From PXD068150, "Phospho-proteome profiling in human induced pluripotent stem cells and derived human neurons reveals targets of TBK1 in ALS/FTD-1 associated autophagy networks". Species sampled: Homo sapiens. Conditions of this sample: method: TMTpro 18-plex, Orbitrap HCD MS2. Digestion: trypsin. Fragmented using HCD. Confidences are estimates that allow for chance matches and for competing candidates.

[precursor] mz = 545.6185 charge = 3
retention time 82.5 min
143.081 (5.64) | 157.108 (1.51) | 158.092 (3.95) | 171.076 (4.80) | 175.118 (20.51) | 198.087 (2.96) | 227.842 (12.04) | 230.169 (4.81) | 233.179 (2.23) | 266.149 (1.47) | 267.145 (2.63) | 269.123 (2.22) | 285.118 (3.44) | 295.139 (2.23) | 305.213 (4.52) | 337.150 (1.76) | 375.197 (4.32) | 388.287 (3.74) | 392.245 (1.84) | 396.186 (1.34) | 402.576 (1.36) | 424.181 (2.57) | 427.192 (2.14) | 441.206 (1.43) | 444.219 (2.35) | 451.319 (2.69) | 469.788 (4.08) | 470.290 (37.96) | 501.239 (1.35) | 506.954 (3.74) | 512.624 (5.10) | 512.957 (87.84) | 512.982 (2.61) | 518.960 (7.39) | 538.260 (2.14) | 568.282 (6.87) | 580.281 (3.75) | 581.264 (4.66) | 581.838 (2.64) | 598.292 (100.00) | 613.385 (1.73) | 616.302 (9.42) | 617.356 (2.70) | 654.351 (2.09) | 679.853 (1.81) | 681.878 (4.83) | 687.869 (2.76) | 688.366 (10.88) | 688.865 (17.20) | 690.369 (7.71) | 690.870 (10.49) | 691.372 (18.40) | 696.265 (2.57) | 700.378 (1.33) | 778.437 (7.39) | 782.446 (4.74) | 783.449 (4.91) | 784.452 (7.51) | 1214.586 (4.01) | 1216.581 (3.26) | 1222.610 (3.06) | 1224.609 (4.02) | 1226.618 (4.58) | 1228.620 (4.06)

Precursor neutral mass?
That works out to 1633.834 Da: (m/z − 1.00728) × 3.

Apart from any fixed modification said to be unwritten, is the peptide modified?
Yes, the peptide is modified: a TMTpro tag on the N-terminus, a TMTpro tag on K2 and phosphorylation on S6.

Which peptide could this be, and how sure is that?
[TMTpro]-SK[TMTpro]DPGS[Phospho]AER
Confidence: very high, 99%

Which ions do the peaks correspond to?
175.118 y(1); 375.197 y(3); 696.265 y(6); 392.245 b(1); 470.290 b(3)++; 157.108 y(1)-H2O; 158.092 y(1)-NH3; 444.219 y(4)-H3PO4; 501.239 y(5)-H3PO4; 598.292 y(6)-H3PO4; 581.838 b(6)-H3PO4++; 617.356 b(7)-H3PO4++; 681.878 b(8)-H3PO4++; 512.957 p-H3PO4+++; 305.213 tag ion